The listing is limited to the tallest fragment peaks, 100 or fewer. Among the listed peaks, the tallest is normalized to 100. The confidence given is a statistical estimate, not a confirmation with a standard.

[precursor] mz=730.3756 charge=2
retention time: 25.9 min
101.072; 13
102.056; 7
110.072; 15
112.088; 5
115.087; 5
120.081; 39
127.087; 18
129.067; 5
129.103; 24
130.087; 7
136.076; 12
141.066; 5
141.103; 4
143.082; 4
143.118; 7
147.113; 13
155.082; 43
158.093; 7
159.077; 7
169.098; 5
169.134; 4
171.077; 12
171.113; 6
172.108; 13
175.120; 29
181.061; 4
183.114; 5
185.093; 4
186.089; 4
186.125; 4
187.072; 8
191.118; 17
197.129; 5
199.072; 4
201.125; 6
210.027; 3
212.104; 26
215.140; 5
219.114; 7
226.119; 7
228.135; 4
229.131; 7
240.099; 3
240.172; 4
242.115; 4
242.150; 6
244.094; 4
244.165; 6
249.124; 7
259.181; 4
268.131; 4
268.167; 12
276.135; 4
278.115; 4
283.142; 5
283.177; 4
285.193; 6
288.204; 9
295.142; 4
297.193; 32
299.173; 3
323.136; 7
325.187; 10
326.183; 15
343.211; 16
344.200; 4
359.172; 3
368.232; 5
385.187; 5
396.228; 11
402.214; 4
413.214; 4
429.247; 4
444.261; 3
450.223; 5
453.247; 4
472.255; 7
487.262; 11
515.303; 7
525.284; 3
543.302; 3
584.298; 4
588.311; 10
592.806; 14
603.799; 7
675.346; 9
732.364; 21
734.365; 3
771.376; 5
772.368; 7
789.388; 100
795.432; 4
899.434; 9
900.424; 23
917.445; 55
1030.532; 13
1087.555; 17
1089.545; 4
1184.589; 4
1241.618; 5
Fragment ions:
* 101.072 = Imm-Q
* 112.088 = Imm-R-NH3
* 120.081 = Imm-F
* 127.087 = int. GP-CO
* 141.066 = int. TG-H2O
* 141.103 = int. PA-CO
* 143.118 = int. GL-CO
* 155.082 = int. GP
* 158.093 = y1-NH3
* 159.077 = int. TG
* 169.098 = int. PA
* 171.113 = int. GL
* 175.120 = y1
* 185.093 = int. SP
* 186.089 = int. QG
* 191.118 = a2
* 212.104 = int. GPG
* 219.114 = b2
* 229.131 = y2-NH3
* 242.115 = int. GSP
* 242.150 = int. LQ
* 268.167 = int. PGL
* 276.135 = b3
* 299.173 = int. GLQ
* 325.187 = int. GPGL
* 326.183 = y3-NH3
* 343.211 = y3
* 359.172 = int. FGPG
* 396.228 = int. PGLQ
* 413.214 = y4-NH3
* 450.223 = y10-H2O 2+
* 453.247 = int. PGLQG
* 487.262 = y5
* 525.284 = b6-H2O
* 543.302 = b6
* 584.298 = y13-NH3 2+
* 588.311 = y6
* 592.806 = y13 2+
* 675.346 = y7
* 732.364 = y8
* 771.376 = y9-H2O
* 772.368 = y9-NH3
* 789.388 = y9
* 899.434 = y10-H2O
* 900.424 = y10-NH3
* 917.445 = y10
* 1030.532 = y11
* 1087.555 = y12
* 1184.589 = y13
* 1241.618 = y14
Best match: AFGPGLQGGSTGSPAR (secure)
PTMs: none
Precursor error: +10.3 ppm
Intensity explained: 67%
Bonds covered: 12 of 15
Species: Cavia porcellus
Measured neutral mass: 1458.737 Da

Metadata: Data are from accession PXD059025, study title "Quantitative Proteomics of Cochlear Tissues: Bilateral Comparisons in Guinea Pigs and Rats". The study's record names Rattus norvegicus and Cavia porcellus. Sample conditions: run type: fraction series; material: cochlea (whole tissue); health: healthy; extract: SDS-PAGE in-gel trypsin digest; fraction: gel slice 2. The proteins underwent trypsin digestion. Peptides were fragmented with HCD and the spectra were recorded on Q Exactive.